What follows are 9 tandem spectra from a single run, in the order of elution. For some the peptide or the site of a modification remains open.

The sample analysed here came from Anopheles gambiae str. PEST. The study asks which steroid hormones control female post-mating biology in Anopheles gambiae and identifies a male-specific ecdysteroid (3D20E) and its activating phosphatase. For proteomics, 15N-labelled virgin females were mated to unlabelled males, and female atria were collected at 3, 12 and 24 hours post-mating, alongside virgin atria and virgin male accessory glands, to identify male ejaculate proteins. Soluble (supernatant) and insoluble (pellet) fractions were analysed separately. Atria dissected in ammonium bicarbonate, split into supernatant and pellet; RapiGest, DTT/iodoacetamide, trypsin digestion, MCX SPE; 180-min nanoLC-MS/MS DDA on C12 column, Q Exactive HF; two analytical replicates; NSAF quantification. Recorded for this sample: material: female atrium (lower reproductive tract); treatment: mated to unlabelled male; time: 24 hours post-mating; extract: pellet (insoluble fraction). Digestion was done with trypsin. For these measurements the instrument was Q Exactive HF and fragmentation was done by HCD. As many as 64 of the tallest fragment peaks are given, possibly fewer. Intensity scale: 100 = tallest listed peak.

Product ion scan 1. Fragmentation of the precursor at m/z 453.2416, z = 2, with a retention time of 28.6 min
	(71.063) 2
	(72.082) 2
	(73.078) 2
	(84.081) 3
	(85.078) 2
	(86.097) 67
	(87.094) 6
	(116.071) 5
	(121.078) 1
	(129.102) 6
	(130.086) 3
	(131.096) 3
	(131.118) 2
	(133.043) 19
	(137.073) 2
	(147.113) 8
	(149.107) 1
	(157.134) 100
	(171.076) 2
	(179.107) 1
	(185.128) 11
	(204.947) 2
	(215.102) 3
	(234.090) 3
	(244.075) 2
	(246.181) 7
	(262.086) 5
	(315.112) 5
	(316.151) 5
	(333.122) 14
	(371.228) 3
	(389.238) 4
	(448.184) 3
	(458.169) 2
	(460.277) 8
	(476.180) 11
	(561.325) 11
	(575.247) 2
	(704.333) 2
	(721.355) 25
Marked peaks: {"157.134": "a2+", "86.097": "imm L/I", "721.355": "y6+", "133.043": "imm C(cam)", "333.122": "internal C(cam)TA", "185.128": "b2+", "476.180": "internal C(cam)TAE(me)", "561.325": "y5+", "147.113": "y1+", "460.277": "y4+", "246.181": "y2+", "129.102": "y1-H2O+", "315.112": "internal C(cam)TA-H2O", "316.151": "internal TAE(me)", "262.086": "internal C(cam)T", "389.238": "y3+", "371.228": "y3-H2O+", "130.086": "y1-NH3+", "215.102": "internal AE(me)", "84.081": "imm K-NH3", "234.090": "internal C(cam)T-CO", "704.333": "y6-NH3+", "72.082": "imm V", "244.075": "internal C(cam)T-H2O"}
Possible identities: {"AIC(cam)TAE(me)VK": "probable, 90%"}
Mass error: -0.2 ppm
Protein: Transglutaminase (AGAP009099, D2K8K8)
Organism: Anopheles gambiae

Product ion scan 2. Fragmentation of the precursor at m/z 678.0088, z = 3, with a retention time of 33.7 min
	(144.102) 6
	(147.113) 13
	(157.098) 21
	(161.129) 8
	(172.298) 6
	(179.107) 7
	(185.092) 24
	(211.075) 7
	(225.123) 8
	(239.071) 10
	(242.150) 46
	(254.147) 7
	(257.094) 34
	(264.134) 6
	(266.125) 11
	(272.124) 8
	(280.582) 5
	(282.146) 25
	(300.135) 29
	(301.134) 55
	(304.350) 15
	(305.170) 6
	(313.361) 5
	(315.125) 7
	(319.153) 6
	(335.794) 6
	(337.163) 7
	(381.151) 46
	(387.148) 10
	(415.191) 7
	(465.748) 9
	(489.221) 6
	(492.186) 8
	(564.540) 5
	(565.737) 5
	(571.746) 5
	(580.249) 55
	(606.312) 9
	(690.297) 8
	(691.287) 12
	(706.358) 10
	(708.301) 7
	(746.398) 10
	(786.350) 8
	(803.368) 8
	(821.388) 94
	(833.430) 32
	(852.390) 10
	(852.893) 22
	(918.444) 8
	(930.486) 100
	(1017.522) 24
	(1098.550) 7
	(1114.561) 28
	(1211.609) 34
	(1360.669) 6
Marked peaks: {"930.486": "y8+", "821.388": "b7+", "381.151": "internal HQD", "242.150": "b2+", "1211.609": "y11+", "833.430": "y7+", "1114.561": "y10+", "282.146": "internal PPS", "1017.522": "y9+", "185.092": "internal PS", "157.098": "internal PS-CO", "147.113": "y1+", "266.125": "internal QH", "706.358": "b6+", "746.398": "y6+", "465.748": "y8++", "606.312": "y11++", "803.368": "b7-H2O+", "272.124": "internal QE(me)", "225.123": "b2-NH3+", "918.444": "b8+", "337.163": "internal AQH", "264.134": "internal PPS-H2O"}
Possible identities: {"LQAQHQDPPSPSQE(me)QSIK": "favoured, 80%"}

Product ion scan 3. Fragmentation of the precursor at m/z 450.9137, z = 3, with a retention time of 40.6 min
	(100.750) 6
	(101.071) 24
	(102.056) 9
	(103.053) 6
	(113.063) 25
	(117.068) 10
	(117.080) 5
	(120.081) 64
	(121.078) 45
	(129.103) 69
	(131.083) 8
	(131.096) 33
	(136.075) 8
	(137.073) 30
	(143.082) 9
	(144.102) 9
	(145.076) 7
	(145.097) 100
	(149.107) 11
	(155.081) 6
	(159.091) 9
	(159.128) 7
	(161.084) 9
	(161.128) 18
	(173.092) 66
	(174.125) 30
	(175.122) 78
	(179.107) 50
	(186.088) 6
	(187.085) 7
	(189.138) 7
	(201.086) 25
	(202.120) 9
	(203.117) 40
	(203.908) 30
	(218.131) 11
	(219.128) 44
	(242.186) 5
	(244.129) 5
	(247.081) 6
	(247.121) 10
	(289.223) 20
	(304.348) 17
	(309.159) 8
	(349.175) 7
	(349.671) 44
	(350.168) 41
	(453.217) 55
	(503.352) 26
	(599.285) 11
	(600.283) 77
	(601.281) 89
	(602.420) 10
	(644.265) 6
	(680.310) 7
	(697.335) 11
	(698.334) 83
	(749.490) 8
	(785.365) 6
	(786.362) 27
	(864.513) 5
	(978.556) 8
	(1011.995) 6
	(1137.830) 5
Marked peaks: {"145.097": "a2+", "129.103": "y1-H2O+", "173.092": "b2+", "120.081": "imm F", "503.352": "y4+", "289.223": "y2+", "602.420": "y5+", "102.056": "imm E", "978.556": "y8+", "749.490": "y6+", "155.081": "b2-H2O+", "244.129": "b3+", "864.513": "y7+"}
Possible identities: {"TAAENDFVTLK(me)K": "uncertain, 50%", "TAAENDFVTLKK(me)": "outside chance, 25%"}

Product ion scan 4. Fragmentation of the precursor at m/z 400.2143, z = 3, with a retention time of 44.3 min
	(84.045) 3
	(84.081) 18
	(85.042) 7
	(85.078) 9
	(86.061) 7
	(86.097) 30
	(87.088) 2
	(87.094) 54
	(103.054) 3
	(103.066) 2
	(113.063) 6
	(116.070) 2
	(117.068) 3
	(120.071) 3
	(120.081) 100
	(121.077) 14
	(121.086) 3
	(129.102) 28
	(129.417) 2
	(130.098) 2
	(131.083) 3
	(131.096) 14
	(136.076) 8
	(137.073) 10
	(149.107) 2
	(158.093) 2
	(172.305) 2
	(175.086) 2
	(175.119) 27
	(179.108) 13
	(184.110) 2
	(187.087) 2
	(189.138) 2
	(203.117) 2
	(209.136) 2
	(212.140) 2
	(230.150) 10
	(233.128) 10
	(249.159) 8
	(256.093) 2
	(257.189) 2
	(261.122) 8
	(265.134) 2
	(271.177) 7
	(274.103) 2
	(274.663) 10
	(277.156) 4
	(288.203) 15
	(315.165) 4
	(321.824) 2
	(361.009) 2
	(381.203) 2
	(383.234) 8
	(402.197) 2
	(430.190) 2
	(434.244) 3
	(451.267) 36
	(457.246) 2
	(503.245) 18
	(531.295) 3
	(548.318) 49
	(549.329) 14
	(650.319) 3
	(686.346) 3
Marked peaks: {"120.081": "imm F", "548.318": "y4+", "451.267": "y3+", "86.097": "imm L/I", "175.119": "y1+", "84.081": "imm K-NH3", "503.245": "b5+", "288.203": "y2+", "233.128": "internal PY-CO", "230.150": "b2+", "274.663": "y4++", "261.122": "internal PY", "249.159": "internal YI-CO", "136.076": "imm Y", "271.177": "y2-NH3+", "277.156": "internal YI", "531.295": "y4-NH3+", "434.244": "y3-NH3+", "121.086": "imm F isotope", "650.319": "b6+", "158.093": "y1-NH3+", "274.103": "internal GTD", "402.197": "internal KGTD", "256.093": "internal GTD-H2O", "212.140": "b2-H2O+"}
Possible identities: {"TKGTDFPYIR isolated at M+1": "secure, 98%"}
Protein: Cytosol aminopeptidase (1281173, Q7PYI2)
Organism: Anopheles gambiae

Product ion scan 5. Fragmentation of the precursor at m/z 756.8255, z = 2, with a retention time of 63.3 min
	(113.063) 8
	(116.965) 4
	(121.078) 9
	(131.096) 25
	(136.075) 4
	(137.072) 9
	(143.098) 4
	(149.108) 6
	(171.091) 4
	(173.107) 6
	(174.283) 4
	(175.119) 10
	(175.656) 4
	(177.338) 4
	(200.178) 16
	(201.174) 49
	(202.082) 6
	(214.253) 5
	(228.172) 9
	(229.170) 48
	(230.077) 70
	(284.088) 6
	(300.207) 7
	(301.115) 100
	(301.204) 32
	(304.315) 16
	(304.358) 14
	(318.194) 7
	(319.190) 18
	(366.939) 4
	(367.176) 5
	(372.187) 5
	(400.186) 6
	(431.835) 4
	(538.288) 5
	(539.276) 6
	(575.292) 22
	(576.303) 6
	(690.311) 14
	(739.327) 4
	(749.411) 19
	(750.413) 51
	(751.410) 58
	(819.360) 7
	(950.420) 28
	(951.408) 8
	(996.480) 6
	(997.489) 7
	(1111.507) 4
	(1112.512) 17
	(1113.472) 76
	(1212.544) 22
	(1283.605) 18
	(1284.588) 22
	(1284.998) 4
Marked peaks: {"301.115": "b3+", "1113.472": "y8+", "230.077": "b2+", "950.420": "y7+", "575.292": "y4+", "1212.544": "y9+", "690.311": "y5+", "175.119": "y1+", "819.360": "y6+", "202.082": "a2+", "400.186": "b4+", "284.088": "b3-NH3+", "372.187": "a4+", "136.075": "imm Y"}
Possible identities: {"NDAVYMEDE(me)AWR": "probable, 85%"}
Mass error: +0.9 ppm

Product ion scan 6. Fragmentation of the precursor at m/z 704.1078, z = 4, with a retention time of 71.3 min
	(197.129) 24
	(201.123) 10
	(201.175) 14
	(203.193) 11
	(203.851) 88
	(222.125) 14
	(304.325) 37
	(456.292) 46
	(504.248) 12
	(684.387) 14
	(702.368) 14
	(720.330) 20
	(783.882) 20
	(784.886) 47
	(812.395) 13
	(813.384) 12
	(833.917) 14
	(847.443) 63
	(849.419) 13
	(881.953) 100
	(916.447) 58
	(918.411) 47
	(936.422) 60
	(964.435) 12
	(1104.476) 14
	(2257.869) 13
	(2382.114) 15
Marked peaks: {"881.953": "y15++", "847.443": "y7+", "936.422": "b9+", "918.411": "b9-H2O+", "456.292": "y4+", "197.129": "internal PV", "783.882": "y13++", "684.387": "y6+", "702.368": "y12++", "504.248": "b5-H2O+", "201.123": "a2+"}
Possible identities: {"EVVGHGWNGLPVYADRVDYPMPAIR isolated at M+2": "probable, 90%"}

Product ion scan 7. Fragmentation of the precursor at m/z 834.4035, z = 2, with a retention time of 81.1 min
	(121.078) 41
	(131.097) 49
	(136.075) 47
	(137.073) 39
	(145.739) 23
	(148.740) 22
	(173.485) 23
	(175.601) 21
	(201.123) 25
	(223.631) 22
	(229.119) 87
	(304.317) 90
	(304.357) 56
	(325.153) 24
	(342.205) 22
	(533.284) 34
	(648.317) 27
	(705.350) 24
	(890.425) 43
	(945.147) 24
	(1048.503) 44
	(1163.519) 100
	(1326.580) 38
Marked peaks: {"1163.519": "y10+", "229.119": "b2+", "136.075": "imm Y", "1048.503": "y9+", "890.425": "y7+", "1326.580": "y11+", "533.284": "y4+", "648.317": "y5+", "201.123": "a2+", "342.205": "b3+"}
Possible identities: {"LDLYDSAE(me)VDAWTR": "probable, 85%"}
Mass error: +5.1 ppm

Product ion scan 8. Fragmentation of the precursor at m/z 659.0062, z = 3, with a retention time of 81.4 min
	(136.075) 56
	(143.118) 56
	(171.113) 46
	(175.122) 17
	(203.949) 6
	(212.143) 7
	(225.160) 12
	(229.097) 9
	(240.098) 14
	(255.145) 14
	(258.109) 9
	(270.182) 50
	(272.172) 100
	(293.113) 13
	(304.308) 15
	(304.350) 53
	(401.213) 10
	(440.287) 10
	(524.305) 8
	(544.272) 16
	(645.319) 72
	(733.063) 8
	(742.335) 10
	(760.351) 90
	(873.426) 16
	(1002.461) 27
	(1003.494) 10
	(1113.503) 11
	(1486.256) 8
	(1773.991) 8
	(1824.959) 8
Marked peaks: {"272.172": "y2+", "760.351": "y6+", "645.319": "y5+", "136.075": "imm Y", "143.118": "a2+", "270.182": "b3+", "171.113": "b2+", "1002.461": "y8+", "175.122": "y1+", "873.426": "y7+", "544.272": "y4+", "240.098": "internal EQ-H2O", "255.145": "y2-NH3+", "293.113": "internal YE", "1113.503": "y9-NH3+", "742.335": "y6-H2O+", "440.287": "b5+", "401.213": "y3+", "258.109": "internal EQ"}
Possible identities: {"GLVLGLYEQEIDTE(me)EPR": "probable, 85%", "GLVLGLYEQEIDTEE(me)PR": "outside chance, 5%"}
Mass error: +1.1 ppm

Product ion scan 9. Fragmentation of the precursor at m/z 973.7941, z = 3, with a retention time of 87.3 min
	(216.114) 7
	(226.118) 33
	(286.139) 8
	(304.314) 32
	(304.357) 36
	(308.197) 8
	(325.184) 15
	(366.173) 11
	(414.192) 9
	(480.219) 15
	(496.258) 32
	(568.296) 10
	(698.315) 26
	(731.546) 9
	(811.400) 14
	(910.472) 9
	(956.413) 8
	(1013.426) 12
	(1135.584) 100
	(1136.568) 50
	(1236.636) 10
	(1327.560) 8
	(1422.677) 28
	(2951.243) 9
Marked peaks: no assignments
Possible identities: no reliable match